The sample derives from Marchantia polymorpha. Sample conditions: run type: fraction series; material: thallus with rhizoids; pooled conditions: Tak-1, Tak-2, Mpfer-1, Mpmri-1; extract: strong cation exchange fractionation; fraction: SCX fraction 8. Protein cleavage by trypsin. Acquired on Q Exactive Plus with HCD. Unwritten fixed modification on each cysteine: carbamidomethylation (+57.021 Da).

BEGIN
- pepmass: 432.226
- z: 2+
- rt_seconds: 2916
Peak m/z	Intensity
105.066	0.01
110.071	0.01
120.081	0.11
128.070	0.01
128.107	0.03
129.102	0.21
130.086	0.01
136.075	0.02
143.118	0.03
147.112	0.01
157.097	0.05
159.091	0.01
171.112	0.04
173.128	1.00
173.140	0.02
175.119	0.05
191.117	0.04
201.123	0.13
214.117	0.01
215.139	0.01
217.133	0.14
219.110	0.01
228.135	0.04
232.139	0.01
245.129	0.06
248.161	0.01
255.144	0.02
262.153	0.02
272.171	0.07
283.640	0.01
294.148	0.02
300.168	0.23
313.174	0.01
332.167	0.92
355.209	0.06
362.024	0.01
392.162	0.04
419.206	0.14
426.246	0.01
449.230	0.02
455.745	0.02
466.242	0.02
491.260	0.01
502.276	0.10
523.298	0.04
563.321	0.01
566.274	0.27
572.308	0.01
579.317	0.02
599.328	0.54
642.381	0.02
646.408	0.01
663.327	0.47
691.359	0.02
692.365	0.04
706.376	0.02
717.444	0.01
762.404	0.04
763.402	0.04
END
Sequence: SIPFM[Oxidation]PR
Conf.: 0.99
Modified residues: oxidation on M5
Calculated monoisotopic mass: 862.4371 Da
Bond coverage: 5 of 6
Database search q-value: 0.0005
Measured neutral mass: 862.437 Da
What each peak is: {"y(1)": 175.119, "y(2)": 272.171, "y(3)": 419.206, "y(4)": 566.274, "y(4) 2+": 283.640, "y(5)": 663.327, "y(5) 2+": 332.167, "b(2)": 201.123, "y(2)-NH3": 255.144, "y(3)-CH4SO": 355.209, "y(4)-CH4SO": 502.276, "y(5)-CH4SO": 599.328, "y(5)-CH4SO 2+": 300.168, "a(2)": 173.128, "internal-PF-CO": 217.133, "internal-PF": 245.129, "internal-PFM[Oxidation]": 392.162, "imm. F": 120.081}